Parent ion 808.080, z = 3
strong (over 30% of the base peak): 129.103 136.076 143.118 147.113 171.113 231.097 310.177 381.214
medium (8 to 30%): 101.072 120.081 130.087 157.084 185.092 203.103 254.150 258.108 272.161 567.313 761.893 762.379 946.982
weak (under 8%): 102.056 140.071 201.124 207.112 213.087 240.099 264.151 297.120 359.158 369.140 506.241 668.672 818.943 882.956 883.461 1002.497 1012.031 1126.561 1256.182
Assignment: AVTEQGAELSNEERNLLSVAYK isolated at M+1 (confidence 85%); alternatively AVTEQ(deam)GAELSNEERNLLSVAYK (confidence 5%)
Mods: none
Matched intensity: 82%
Backbone bonds with an ion: 9 of 21
Protein's organism: Homo sapiens
Neutral mass: 2421.218 Da (M+1 peak)
Ion assignments, taking the likeliest candidate:
y(1) 147.113
y(2) 310.177
y(3) 381.214
y(5) 567.313
y(13)++ 761.893
y(15)++ 882.956
y(17)++ 946.982
b(2) 171.113
b(3) 272.161
y(1)-H2O 129.103
y(1)-NH3 130.087
y(18)-NH3++ 1002.497
b(3)-H2O 254.150
a(2) 143.118
internal VT 201.124
internal TE-CO 203.103
internal TE-H2O 213.087
internal TE 231.097
internal EQ-H2O 240.099
internal EQ 258.108
internal TEQ 359.158
immonium Q 101.072
immonium E 102.056
immonium Y 136.076
y(15)++ isotope 883.461

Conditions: Taxon: Homo sapiens. Sample conditions: material: peripheral blood mononuclear cells; treatment: untreated control; extract: cytoplasmic proteins; method: LC-MS/MS, Q Exactive. Protease for the digest: trypsin. Precursors were fragmented using HCD.